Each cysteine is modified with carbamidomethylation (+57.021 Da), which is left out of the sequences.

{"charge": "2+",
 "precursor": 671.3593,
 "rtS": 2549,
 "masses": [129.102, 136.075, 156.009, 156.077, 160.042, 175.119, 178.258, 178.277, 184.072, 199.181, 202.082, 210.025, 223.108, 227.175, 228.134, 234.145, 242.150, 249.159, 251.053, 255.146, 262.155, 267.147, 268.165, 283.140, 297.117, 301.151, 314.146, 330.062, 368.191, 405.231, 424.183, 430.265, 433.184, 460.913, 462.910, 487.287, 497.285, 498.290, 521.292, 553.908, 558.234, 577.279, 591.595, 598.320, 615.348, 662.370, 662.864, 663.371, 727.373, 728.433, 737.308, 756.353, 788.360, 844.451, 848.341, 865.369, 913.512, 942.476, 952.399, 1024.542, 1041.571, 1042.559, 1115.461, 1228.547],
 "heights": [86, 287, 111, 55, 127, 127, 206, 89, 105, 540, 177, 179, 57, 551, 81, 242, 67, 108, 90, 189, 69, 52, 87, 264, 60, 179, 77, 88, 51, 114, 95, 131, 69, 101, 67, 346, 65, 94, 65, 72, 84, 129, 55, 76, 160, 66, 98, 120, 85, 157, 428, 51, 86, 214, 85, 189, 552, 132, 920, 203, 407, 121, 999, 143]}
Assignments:
129.10	y1-H2O
184.07	b2-H2O
202.08	b2
234.15	y2
283.14	b3-H2O
301.15	b3
314.15	int(QGQ)
430.27	y4
487.29	y5
521.29	y10²⁺
598.32	y6-NH3
615.35	y6
727.37	b7
728.43	y7
913.51	y9
1024.54	y10-NH3
1041.57	y10
Candidates, best first:
1. [Carbamyl]-GTVQGQLQGPVSK (0.75)
Measured neutral mass: 1340.704 Da

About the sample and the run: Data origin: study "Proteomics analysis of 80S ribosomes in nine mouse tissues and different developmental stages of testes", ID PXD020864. Organism: Mus musculus. Recorded for this sample: material: testis; time: adult; extract: 80S ribosome (monosome) proteins. Peptides were produced with trypsin as the protease. Acquired on Orbitrap Fusion Lumos with HCD.